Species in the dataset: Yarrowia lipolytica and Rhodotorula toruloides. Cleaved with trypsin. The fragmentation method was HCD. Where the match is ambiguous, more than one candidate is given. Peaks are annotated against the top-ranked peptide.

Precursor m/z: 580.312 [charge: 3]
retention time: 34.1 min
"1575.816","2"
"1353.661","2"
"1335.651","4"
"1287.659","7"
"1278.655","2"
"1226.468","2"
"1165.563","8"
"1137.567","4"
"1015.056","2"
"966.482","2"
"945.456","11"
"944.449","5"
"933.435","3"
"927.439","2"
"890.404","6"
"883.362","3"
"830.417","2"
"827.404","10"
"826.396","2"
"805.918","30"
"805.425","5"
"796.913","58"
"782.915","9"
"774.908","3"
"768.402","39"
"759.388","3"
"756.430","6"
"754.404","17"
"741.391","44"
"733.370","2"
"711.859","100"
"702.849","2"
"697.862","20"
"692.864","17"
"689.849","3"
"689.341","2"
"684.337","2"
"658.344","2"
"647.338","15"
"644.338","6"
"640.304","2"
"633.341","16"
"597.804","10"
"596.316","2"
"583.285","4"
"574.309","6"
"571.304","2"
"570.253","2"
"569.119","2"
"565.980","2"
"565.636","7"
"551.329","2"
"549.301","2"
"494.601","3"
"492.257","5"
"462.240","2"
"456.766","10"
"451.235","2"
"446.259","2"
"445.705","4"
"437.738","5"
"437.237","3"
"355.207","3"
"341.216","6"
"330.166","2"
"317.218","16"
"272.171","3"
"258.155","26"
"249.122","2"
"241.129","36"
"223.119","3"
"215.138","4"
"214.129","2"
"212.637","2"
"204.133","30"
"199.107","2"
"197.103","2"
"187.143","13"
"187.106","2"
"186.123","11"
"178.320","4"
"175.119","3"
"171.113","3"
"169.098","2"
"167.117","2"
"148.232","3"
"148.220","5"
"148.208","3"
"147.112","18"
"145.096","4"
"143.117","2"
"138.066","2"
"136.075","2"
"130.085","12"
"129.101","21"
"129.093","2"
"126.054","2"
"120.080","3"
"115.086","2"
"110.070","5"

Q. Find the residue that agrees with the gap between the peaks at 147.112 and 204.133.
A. A residue mass of 57.021, that of glycine (G), matches the observed gap of 57.021.

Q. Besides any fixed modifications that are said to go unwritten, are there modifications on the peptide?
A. No, nothing to report.

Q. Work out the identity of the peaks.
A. 711.859 -> b12^2; 796.913 -> b14^2; 741.391 -> y13^2; 768.402 -> b13^2; 241.129 -> b2-NH3; 204.133 -> y2; 258.155 -> b2; 129.101 -> y1-H2O; 147.112 -> y1; 692.864 -> y12^2; 317.218 -> y3; 647.338 -> b11^2; 130.085 -> y1-NH3; 186.123 -> y2-H2O; 597.804 -> b10^2; 827.404 -> b7; 456.766 -> y8^2; 1287.659 -> y11; 644.338 -> y11^2; 756.430 -> y7; 574.309 -> parent-H2O^3; 492.257 -> b8^2; 171.113 -> internal-LG; 759.388 -> b13-H2O^2; 355.207 -> b3; 187.106 -> y2-NH3; 136.075 -> Imm-Y; 446.259 -> y4; 570.253 -> internal-PPPYD; 966.482 -> b8-NH3; 702.849 -> b12-H2O^2; 143.117 -> internal-LG-CO

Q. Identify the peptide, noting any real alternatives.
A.
1. TRPPPYDRPNVELGK [almost certain, 99%]

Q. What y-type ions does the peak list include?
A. y1, y2, y3, y4, y7, y8, y11, y12 and y13.

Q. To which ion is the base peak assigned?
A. At m/z 711.859: b12^2, corresponding to the first 12 residues (TRPPPYDRPNVE), charge 2+.

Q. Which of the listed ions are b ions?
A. b2, b3, b7, b8, b10, b11, b12, b13 and b14.